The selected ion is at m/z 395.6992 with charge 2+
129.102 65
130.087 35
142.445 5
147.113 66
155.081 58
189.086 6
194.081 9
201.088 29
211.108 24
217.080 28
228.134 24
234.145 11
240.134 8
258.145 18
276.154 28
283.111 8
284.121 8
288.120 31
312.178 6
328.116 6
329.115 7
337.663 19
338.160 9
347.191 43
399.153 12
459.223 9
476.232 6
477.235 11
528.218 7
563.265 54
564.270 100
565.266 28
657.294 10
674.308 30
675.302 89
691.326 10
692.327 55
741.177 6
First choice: VQSEAEK
P(correct): 99%
Modified residues: none
Elemental formula: C32H55N9O14
Monoisotopic mass: 789.3868 Da
Precursor error: -3.8 ppm
Intensity explained: 44%
Bond coverage: 6 of 6
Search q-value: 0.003
From protein: Biotin carboxylase (lpg2664, Q5ZS55)
Protein positions: 183-189
Stretches of unproven order: none
Annotated peaks: y1-H2O 129.102 | y1-NH3 130.087 | y1 147.113 | b2-NH3 211.108 | b2 228.134 | y2-H2O 258.145 | y2 276.154 | int(SEA) 288.120 | y3 347.191 | y4 476.232 | y5 563.265 | y6-NH3 674.308 | y6 691.326

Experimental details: The study's record names Legionella pneumophila subsp. pneumophila and Legionella pneumophila subsp. pneumophila str. Philadelphia 1. Proteolytic enzyme: trypsin. The instrument was Orbitrap Exploris 240.